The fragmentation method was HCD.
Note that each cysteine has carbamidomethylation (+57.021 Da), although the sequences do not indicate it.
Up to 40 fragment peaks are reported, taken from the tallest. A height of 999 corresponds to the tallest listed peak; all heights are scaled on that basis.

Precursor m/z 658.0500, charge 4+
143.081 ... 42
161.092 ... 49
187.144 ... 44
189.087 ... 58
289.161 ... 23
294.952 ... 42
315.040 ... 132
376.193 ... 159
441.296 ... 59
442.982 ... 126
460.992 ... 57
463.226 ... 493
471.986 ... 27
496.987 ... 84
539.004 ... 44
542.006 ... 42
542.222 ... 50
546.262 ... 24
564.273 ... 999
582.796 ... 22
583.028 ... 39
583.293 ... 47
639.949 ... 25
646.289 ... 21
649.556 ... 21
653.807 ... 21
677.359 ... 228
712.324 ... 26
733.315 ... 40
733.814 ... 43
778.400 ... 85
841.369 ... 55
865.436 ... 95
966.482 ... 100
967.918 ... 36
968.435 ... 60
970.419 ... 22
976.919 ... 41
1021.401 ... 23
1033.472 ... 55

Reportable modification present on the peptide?
The answer is no.

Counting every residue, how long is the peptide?
The peptide is 24 residues long.

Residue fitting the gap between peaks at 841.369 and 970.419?
Here the gap is 129.050, a match for glutamate (E) with its residue mass of 129.043.

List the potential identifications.
STSHEGLEEDKDHPTTSTLTSSNR (good)

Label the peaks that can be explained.
| m/z | ion |
|---|---|
| 289.161 | y2 +NR |
| 376.193 | y3 +S |
| 463.226 | y4 +S |
| 564.273 | y5 +T |
| 677.359 | y6 +L |
| 778.400 | y7 +T |
| 865.436 | y8 +S |
| 966.482 | y9 +T |
| 582.796 | y11(2+) +PT |
| 189.087 | b2 +ST |
| 542.222 | b5 +SHE |
| 712.324 | b7 +GL |
| 841.369 | b8 +E |
| 970.419 | b9 +E |
| 733.315 | b13(2+) |
| 976.919 | b18(2+) |
| 1033.472 | b19(2+) +L |
| 546.262 | y5-18 |
| 967.918 | b18-18(2+) |
| 161.092 | a2 |
| 653.807 | p-17(4+) |
| 733.814 | b13(2+) 13C |

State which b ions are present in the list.
b2, b5, b7, b8, b9, b13, b18 and b19.

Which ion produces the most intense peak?
The ion at m/z 564.273 is y5, corresponding to the last 5 residues (TSSNR), charge 1+.

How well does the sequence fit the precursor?
Since the calculated m/z is 658.0548, the error works out to -7.2 ppm.